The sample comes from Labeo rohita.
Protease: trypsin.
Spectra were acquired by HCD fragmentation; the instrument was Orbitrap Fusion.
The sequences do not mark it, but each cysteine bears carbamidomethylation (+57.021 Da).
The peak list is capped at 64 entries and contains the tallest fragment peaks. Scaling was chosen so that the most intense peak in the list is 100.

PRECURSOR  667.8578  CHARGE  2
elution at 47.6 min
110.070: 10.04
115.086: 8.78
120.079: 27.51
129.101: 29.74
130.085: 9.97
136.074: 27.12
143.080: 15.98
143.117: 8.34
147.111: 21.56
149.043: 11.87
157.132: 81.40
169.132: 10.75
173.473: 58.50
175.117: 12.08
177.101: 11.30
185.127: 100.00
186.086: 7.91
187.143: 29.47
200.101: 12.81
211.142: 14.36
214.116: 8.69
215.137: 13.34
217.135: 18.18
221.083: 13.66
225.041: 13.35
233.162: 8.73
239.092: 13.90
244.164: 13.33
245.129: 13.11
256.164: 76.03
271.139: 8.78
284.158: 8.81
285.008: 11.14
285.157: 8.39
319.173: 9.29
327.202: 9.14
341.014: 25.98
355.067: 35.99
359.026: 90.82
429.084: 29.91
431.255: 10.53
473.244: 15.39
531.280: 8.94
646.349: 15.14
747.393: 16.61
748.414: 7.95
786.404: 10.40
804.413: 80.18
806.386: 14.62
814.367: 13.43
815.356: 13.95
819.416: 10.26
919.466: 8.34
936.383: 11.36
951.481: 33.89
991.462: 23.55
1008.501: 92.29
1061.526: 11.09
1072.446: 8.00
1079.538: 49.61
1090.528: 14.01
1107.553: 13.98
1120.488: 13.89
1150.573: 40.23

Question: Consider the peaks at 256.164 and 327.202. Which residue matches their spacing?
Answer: The two peaks differ by 71.038; this matches alanine (A), residue mass 71.037.

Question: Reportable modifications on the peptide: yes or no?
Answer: No modification to report.

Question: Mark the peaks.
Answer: 147.11 [y1 +K], 431.26 [y4 +NAV], 646.35 [y6 +NT], 747.39 [y7 +T], 804.41 [y8 +G], 951.48 [y9 +F], 1008.50 [y10 +G], 1079.54 [y11 +A], 1150.57 [y12 +A], 185.13 [b2 +AL], 256.16 [b3 +A], 327.20 [b4 +A], 129.10 [y1-H2O], 130.09 [y1-NH3], 786.40 [y8-H2O], 1061.53 [y11-H2O], 157.13 [a2], 115.09 [internal-AA-CO], 143.08 [internal-AA], 186.09 [internal-NA], 200.10 [internal-AAG], 120.08 [F immonium]

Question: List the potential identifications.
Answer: ALAAGFGTNTNAVK
Confidence in the match: 99%
Alternative assignments: none close

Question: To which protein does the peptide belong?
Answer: Calpain-2 catalytic subunit-like protein (ROHU_009303, A0A498MZM9), residues 13 to 26.

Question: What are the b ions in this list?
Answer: b2, b3 and b4.

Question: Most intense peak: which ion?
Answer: Assignment for m/z 185.127: b2, i.e. the first 2 residues (AL), charge 1+.